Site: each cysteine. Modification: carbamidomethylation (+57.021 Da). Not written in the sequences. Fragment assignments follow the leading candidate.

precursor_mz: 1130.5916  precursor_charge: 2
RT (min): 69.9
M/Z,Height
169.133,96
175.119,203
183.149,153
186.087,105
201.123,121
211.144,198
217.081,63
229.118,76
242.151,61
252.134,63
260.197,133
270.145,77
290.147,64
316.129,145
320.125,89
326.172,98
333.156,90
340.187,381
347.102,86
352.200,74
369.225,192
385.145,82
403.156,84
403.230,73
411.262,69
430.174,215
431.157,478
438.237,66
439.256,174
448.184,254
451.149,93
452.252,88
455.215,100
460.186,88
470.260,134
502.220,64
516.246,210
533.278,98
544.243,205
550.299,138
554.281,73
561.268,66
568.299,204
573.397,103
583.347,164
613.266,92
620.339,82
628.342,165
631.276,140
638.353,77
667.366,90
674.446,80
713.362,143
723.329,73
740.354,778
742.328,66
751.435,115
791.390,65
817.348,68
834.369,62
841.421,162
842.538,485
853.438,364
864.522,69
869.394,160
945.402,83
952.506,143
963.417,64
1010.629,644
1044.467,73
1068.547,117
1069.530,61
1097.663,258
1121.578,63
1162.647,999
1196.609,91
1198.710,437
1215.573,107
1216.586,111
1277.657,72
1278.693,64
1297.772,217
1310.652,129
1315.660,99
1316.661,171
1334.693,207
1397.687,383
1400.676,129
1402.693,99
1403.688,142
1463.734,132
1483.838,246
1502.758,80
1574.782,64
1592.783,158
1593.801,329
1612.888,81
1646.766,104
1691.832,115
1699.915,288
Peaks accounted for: 260.20: y2 +LK; 573.40: y5 +SLI; 674.45: y6 +T; 842.54: y8 +PA; 1010.63: y10 +PA; 1097.66: y11 +S; 1198.71: y12 +T; 1297.77: y13 +V; 1483.84: y15 +GE; 1612.89: y16 +E; 1699.92: y17 +S; 186.09: b2 +QG; 333.16: b3 +F; 448.18: b4 +D; 561.27: b5 +I; 834.37: b8 +SEG; 963.42: b9 +E; 316.13: b3-17; 430.17: b4-18; 431.16: b4-17; 544.24: b5-17; 631.28: b6-17; 817.35: b8-17; 945.40: b9-18; 1044.47: b10-18; 1121.58: parent-18^2; 252.13: PAT-18 internal; 270.15: PAT internal; 320.13: GFD internal; 438.24: PAPAT internal; 470.26: PATSL internal; 583.35: PATSLI internal
Proposed peptide: QGFDISEGEVTSPAPATSLILK, confident, 99%
Mods: none | Theoretical neutral mass: 2259.1634 Da | Precursor error: +2.3 ppm | Matched intensity: 36% | Backbone bonds with an ion: 15 of 21 | Source protein: Phospholysine phosphohistidine inorganic pyrophosphate phosphatase (LOC113923897, A0A6J2DBC4) | Position in protein: 71-92 | Organism: Zalophus californianus
Likely also present: IDPLEVEEGDPIVLPCNPPR [z=2] - 175.12: y1; 229.12: b2; 326.17: b3; 369.23: y3; 439.26: b4; 568.30: b5; 667.37: b6; 740.35: y6; 853.44: y7; 952.51: y8; 1162.65: y10; 1334.69: y12; 1463.73: y13; 1592.78: y14

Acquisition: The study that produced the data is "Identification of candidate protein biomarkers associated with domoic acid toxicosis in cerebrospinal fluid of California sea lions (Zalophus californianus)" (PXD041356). organism=Zalophus californianus. Conditions of this sample: material: cerebrospinal fluid; setting: stranded animals in rehabilitation, collected post-mortem. Protein cleavage by trypsin. The measurements were made on Orbitrap Fusion Lumos.